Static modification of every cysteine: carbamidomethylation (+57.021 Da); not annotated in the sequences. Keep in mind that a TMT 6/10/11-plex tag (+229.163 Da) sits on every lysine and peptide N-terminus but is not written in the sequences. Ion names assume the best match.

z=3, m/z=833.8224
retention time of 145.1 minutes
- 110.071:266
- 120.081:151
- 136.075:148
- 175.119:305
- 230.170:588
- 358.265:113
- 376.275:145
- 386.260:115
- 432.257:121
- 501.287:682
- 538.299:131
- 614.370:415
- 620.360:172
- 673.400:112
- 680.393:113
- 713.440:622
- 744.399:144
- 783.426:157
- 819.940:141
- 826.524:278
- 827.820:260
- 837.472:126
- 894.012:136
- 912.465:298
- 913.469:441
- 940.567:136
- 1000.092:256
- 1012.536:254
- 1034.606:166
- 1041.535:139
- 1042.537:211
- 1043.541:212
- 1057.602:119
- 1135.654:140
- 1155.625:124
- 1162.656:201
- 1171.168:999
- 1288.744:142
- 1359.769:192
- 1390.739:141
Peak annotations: b3 at 501.29, b5 at 713.44, tag ion at 230.17, b4 at 614.37, y1 at 175.12, b6 at 826.52, parent-H2O+++ at 827.82, y16++ at 1000.09, y10 at 1359.77, b15++ at 1034.61, y9 at 1288.74, y14++ at 894.01, b7 at 940.57, y13++ at 837.47, y4 at 432.26, y17++ at 1057.60, b2 at 386.26, a2 at 358.27, y10++ at 680.39, y6 at 673.40
Match: GVDLVLNSLAEEKLQASVR (secure, 99%)
PTMs: only the fixed ones
Formula: C104[13C]8H193N27[15N]2O34
Precursor mass error: -0.8 ppm
Intensity explained: 52%
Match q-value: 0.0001
Species: Felis catus
Residues whose order the peaks leave open: G1-V2, S8-L9, E11-K13, L14-Q15, A16-V18
Likely also present: GVSFYEVPPHLFAVADTVYR (3+), giving y4 at 538.30, b4 at 620.36, b5 at 783.43, b6 at 912.47, y9 at 1041.54

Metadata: The sample was obtained from Felis catus. Experimental condition: material: kidney medulla. The proteins underwent trypsin digestion. Acquisition was done on Orbitrap Fusion Lumos.